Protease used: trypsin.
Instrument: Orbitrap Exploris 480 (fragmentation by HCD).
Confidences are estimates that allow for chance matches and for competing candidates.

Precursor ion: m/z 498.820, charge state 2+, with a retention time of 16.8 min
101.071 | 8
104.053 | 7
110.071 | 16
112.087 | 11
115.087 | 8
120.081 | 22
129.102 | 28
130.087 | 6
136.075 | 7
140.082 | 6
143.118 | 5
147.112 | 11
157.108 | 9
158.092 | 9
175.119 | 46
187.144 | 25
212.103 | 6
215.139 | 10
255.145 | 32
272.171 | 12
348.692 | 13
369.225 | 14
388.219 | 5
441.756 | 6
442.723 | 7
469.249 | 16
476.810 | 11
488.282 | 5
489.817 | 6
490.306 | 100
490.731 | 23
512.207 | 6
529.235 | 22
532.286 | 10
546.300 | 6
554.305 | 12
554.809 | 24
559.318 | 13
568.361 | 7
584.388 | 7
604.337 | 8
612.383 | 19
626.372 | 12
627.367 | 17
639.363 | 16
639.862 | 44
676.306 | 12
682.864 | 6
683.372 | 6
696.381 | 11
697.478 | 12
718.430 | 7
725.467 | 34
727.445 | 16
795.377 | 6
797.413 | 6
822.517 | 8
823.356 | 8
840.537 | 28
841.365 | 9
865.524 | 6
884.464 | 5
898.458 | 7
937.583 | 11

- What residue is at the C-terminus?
  Arginine (R)

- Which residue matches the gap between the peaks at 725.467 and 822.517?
  It works out to 97.050, which fits proline (P) (residue mass 97.053).

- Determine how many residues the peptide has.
  A total of 8 residues.

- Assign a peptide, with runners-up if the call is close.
  1. RLTQIIPR - secure

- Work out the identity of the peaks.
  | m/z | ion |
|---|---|
| 175.119 | y1 |
| 272.171 | y2 |
| 727.445 | y6 |
| 840.537 | y7 |
| 612.383 | b5 |
| 725.467 | b6 |
| 822.517 | b7 |
| 157.108 | y1-H2O |
| 158.092 | y1-NH3 |
| 255.145 | y2-NH3 |
| 584.388 | a5 |
| 489.817 | precursor-H2O^2 |
| 490.306 | precursor-NH3^2 |
| 101.071 | imm(Q) |
| 112.087 | imm(R-NH3) |

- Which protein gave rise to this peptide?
  UDP-N-acetylmuramate (Amuc_0681, B2UPY3), residues 208 to 215.

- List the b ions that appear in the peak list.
  b5, b6 and b7.

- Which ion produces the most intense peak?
  You are looking at precursor-NH3^2 at m/z 490.306, which corresponds to the whole peptide after loss of ammonia.

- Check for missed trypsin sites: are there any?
  missed=1; after R1.